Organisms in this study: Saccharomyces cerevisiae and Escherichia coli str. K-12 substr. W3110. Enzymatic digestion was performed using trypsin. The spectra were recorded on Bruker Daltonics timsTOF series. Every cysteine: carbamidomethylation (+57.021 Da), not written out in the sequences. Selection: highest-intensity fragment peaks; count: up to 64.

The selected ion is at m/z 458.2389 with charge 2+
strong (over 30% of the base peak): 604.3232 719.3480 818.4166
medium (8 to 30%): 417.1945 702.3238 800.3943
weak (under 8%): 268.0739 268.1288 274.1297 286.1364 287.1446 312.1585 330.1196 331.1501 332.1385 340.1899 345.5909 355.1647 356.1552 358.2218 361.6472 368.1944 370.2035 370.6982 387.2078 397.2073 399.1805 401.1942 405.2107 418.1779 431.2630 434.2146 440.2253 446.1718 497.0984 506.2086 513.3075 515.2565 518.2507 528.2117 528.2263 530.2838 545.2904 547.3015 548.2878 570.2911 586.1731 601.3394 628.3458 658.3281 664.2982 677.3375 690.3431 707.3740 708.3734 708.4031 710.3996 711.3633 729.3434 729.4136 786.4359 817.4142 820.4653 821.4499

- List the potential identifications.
  PVDGLCVR
Assignment confidence: 99%

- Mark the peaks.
  y6 at 719.3480 | y7 at 818.4166 | y5 at 604.3232 | y3-NH3 at 417.1945 | y6-NH3 at 702.3238 | y3 at 434.2146 | b3 at 312.1585 | int(DGLC) at 446.1718 | y4 at 547.3015 | y7-NH3 2+ at 401.1942